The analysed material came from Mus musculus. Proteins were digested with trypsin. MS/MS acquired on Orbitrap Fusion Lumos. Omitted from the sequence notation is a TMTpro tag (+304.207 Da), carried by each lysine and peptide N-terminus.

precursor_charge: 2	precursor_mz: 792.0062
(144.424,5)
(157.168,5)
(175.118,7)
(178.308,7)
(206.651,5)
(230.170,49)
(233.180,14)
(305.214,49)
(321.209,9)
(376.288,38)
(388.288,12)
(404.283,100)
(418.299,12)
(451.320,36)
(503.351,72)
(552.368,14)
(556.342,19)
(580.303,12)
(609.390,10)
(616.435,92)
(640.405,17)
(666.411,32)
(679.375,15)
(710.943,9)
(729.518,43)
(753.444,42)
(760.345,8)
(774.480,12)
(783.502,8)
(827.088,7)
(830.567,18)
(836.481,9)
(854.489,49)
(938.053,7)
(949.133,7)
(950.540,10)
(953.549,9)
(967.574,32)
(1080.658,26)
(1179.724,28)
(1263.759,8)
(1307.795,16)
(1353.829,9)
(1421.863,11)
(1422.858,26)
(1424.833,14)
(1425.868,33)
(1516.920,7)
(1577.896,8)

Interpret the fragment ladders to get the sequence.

The precursor's neutral mass is 1581.998 Da, given m/z 792.0062 and charge 2+.

Reading from the C-terminal end, the y series starts at water plus a proton (19.018):
y1 451.320: +432.302 = K(+304.21)
y2 552.368: +101.048 = T
y3 609.390: +57.022 = G
y4 666.411: +57.021 = G
y5 753.444: +87.033 = S
y6 854.489: +101.045 = T
y7 967.574: +113.085 = L/I
y8 1080.658: +113.084 = L/I
y9 1179.724: +99.066 = V
Mass difference, last y ion to MH+: 403.28 = V with the terminal +304.21

Start at 1.007 (a proton) and follow the b series from the N-terminus:
b1 404.283: +403.276 = V with the terminal +304.21
b2 503.351: +99.068 = V
b3 616.435: +113.084 = L/I
b4 729.518: +113.083 = L/I
b5 830.567: +101.049 = T

Peptide: VVLITSGGTK | calculated mass: 1581.995 Da. The steps do not tell L from I, so the letters chosen there are not shown by the ladders.

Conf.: 99%
What each peak is: 451.320 = y1, 552.368 = y2, 609.390 = y3, 666.411 = y4, 753.444 = y5, 854.489 = y6, 967.574 = y7, 1080.658 = y8, 1179.724 = y9, 404.283 = b1, 503.351 = b2, 616.435 = b3, 729.518 = b4, 830.567 = b5, 836.481 = y6-H2O, 950.540 = y7-NH3, 376.288 = a1, 305.214 = cleaved tag